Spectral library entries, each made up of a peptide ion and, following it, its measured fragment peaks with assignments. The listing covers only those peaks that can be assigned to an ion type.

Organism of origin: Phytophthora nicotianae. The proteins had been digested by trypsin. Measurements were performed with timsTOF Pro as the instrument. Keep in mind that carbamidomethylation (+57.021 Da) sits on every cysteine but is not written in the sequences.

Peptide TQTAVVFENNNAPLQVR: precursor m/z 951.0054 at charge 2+
mz=313.150 int=11 = b3-H2O
mz=483.263 int=43 = b5-H2O
mz=501.269 int=95 = b5
mz=569.288 int=11 = y10-NH3^2
mz=582.326 int=38 = b6-H2O
mz=600.336 int=95 = b6
mz=612.386 int=237 = y5
mz=683.418 int=40 = y6
mz=729.395 int=19 = b7-H2O
mz=747.406 int=51 = b7
mz=797.467 int=28 = y7
mz=859.428 int=13 = b8-NH3
mz=876.462 int=34 = b8
mz=911.515 int=65 = y8
mz=941.998 int=34 = precursor-H2O^2
mz=973.462 int=12 = b9-NH3
mz=1025.555 int=64 = y9
mz=1086.546 int=11 = b10-H2O
mz=1104.553 int=13 = b10
mz=1154.599 int=64 = y10
mz=1218.587 int=23 = b11
mz=1272.594 int=23 = b12-NH3
mz=1284.632 int=18 = y11-NH3
mz=1289.630 int=63 = b12
mz=1301.661 int=139 = y11
mz=1400.740 int=99 = y12
mz=1499.795 int=15 = y13
mz=1671.903 int=40 = y15
mz=1900.995 int=1000 = precursor
Posterior probability: 99%